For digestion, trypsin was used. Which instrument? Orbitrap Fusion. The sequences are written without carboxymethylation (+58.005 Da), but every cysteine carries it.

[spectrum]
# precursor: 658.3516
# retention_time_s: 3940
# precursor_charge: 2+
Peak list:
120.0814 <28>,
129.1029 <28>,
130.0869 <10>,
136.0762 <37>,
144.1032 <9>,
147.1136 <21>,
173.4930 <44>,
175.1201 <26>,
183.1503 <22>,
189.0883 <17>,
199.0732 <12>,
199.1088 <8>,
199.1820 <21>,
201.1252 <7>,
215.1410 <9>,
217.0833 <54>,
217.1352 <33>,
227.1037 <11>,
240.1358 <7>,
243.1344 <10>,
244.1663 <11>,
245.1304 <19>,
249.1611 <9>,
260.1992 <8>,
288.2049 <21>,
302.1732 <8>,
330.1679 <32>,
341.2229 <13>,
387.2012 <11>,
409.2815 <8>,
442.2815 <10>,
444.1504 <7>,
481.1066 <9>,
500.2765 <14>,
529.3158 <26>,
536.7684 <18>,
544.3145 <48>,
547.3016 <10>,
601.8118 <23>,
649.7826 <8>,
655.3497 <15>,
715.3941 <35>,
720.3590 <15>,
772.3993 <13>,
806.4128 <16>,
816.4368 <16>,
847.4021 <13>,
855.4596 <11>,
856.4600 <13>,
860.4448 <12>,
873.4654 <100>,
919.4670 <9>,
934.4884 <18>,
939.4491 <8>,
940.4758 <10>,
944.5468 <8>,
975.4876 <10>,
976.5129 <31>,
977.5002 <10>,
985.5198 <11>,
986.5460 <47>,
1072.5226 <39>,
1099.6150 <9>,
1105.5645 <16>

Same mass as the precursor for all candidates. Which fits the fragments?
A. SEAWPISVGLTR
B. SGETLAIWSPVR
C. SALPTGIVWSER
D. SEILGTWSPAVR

The answer is SEILGTWSPAVR, option D.

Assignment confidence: very high
Marked peaks:
y1+: 175.1201
y4+: 442.2815
y5+: 529.3158
y6+: 715.3941
y7+: 816.4368
y8+: 873.4654
y9+: 986.5460
b2+: 217.0833
b3+: 330.1679
b5+: 500.2765
y8-H2O+: 855.4596
b2-H2O+: 199.0732
a2+: 189.0883
a3+: 302.1732
Likely interfering peptide: IPEGLFDPSNVK, 2+, precursor 658.35. Ions: y1+ 147.1136, y5+ 544.3145, y7+ 806.4128, y9+ 976.5129, y10+ 1105.5645